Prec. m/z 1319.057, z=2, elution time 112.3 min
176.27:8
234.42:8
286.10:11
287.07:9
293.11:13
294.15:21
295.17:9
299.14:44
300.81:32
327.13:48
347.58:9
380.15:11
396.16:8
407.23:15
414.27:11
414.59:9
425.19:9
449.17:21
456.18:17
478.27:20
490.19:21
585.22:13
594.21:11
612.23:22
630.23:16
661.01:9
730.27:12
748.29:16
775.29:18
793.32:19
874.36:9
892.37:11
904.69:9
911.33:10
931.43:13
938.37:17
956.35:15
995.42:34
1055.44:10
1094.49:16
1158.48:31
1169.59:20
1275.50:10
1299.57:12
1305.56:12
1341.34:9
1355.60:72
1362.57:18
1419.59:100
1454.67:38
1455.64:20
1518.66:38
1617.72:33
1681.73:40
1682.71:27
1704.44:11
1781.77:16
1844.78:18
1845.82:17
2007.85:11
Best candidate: YYSSEYYYVGGFYGGC(cam)NEALM(ox)K
Match probability: 0.99
Close rivals: none in contention
Elemental formula: C121H161N25O38S2
Share of listed intensity explained: 63%
Backbone bonds with an ion: 13 of 21
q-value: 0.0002
Peak labels:
| m/z | ion |
|---|---|
| 294.15 | y2 |
| 407.23 | y3 |
| 478.27 | y4 |
| 995.42 | y9 |
| 1158.48 | y10 |
| 1305.56 | y11 |
| 1362.57 | y12 |
| 1419.59 | y13 |
| 1518.66 | y14 |
| 1681.73 | y15 |
| 1844.78 | y16 |
| 2007.85 | y17 |
| 327.13 | b2 |
| 630.23 | b5 |
| 956.35 | b7 |
| 1275.50 | b10 |
| 414.27 | y4-CH4SO |
| 1355.60 | y13-CH4SO |
| 1454.67 | y14-CH4SO |
| 1617.72 | y15-CH4SO |
| 396.16 | b3-H2O |
| 612.23 | b5-H2O |
| 775.29 | b6-H2O |
| 299.14 | a2 |
| 293.11 | EY internal |
| 456.18 | EYY internal |
| 490.19 | YYY internal |

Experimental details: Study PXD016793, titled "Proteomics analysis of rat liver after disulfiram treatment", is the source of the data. Material from Rattus norvegicus was analysed. The proteins had been digested by trypsin. The measurements used Q Exactive as the mass spectrometer and HCD for fragmentation.